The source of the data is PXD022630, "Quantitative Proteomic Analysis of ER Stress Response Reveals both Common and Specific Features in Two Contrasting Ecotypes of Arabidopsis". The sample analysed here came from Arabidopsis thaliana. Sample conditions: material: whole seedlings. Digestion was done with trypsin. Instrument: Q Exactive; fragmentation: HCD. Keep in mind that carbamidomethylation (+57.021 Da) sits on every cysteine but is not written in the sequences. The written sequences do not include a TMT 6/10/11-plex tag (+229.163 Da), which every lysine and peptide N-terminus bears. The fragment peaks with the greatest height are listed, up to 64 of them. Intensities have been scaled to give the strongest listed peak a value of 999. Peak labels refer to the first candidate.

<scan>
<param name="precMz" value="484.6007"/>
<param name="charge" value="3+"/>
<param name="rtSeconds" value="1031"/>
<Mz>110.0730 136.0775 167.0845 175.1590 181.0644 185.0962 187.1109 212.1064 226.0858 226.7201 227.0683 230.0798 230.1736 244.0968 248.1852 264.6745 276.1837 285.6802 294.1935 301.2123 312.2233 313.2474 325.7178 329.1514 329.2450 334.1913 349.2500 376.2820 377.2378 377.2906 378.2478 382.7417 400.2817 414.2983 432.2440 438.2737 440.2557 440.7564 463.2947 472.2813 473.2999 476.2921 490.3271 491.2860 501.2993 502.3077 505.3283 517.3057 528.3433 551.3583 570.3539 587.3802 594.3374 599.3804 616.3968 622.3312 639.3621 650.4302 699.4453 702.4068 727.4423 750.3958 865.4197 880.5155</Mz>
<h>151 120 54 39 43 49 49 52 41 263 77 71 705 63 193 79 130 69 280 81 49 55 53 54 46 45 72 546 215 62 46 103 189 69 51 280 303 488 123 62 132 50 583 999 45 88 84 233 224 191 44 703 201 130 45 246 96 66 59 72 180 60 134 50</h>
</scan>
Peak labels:
376.2820  y1
490.3271  y2
587.3802  y3
294.1935  y3^2+
702.4068  y4
377.2378  b1
491.2860  b2
622.3312  b3
750.3958  b4
865.4197  b5
473.2999  y2-NH3
570.3539  y3-NH3
285.6802  y3-NH3^2+
349.2500  a1
463.2947  a2
594.3374  a3
212.1064  int(PN)
244.0968  int(QD)
230.1736  tag ion
377.2906  y1 isotope
378.2478  b1 isotope
Rank 1: FNMQDPNK [99%]
Modifications: only the fixed ones; Calculated monoisotopic mass: 1450.7644 Da; Bonds covered: 7 of 7; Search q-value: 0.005; Precursor neutral mass: 1450.780 Da